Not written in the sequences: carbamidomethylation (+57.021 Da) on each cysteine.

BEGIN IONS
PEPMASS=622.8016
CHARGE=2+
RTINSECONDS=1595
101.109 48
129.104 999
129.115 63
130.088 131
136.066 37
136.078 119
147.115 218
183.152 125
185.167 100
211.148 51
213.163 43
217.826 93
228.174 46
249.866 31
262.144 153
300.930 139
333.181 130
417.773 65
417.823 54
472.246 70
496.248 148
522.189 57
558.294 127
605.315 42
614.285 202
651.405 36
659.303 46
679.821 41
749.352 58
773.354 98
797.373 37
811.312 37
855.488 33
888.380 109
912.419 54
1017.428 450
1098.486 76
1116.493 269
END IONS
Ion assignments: y1 = 147.115; y2 = 262.144; y3 = 333.181; y4 = 496.248; y5 = 659.303; y6 = 773.354; y7 = 888.380; y8 = 1017.428; y9 = 1116.493; b2 = 228.174; b4 = 472.246; b6 = 749.352; b7 = 912.419; b9 = 1098.486; y1-H2O = 129.104; y1-NH3 = 130.088; b2-NH3 = 211.148; a1 = 101.109; p-NH3++ = 614.285; int(EDNY) = 522.189; immonium Y = 136.078
First choice: KVEDNYYADK
Chance of being right: 0.99
Runners-up: none found
Molecular formula: C55H81N13O20
Mass error: +13.3 ppm
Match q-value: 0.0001
From protein: Septation ring formation regulator EzrA (ezrA, A0AAW9JUH8)
Precursor neutral mass: 1243.589 Da
Stretches of unproven order: none

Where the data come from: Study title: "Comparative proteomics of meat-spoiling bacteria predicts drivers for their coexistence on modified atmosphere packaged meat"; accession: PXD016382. Recorded for this sample: material: bacterial cells; medium: meat simulation medium; time: exponential growth phase. Enzymatic digestion was performed using trypsin. The instrument was Q Exactive HF-X, and the fragmentation method was HCD.